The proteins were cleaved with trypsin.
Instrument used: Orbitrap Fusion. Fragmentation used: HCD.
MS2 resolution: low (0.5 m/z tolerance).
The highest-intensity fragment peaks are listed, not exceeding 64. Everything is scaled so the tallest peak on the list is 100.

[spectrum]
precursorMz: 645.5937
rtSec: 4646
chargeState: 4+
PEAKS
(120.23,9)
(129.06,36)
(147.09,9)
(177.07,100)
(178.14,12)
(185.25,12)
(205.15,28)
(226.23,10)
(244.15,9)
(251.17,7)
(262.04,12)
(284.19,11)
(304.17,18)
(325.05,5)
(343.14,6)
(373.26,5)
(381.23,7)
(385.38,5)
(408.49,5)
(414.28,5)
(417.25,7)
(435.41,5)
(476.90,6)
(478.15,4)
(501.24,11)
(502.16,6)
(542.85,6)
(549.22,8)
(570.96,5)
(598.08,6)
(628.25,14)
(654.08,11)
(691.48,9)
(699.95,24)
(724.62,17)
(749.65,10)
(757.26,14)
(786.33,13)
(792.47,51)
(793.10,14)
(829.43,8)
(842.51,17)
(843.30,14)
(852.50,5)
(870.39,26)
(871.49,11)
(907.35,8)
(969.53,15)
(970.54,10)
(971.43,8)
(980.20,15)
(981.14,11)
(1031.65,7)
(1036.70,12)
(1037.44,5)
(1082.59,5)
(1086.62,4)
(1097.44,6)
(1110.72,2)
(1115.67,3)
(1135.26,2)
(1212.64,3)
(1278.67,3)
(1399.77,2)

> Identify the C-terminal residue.
Lysine, symbol K.

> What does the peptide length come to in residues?
23 residues.

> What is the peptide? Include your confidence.
  GFGFVLFKDAVSVDKVLETNEHK: 0.99

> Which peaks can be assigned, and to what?
imm. F: 120.23
y1-H2O: 129.06
y1: 147.09
a2: 177.07
b2: 205.15
b3-H2O: 244.15
b3: 262.04
y2: 284.19
a4: 381.23
y9++: 549.22
y5: 628.25
y18+++ or y12-NH3++: 691.48
y12++: 699.95
y19+++: 724.62
y13++: 749.65
y6: 757.26
y21+++: 792.47
y15++: 842.51
y7-H2O: 852.50
y7: 870.39
y7 isotope: 871.49
y8: 969.53
y8 isotope: 970.54
y17++: 980.20
y18++: 1036.70
b10: 1082.59
y9: 1097.44
y10: 1212.64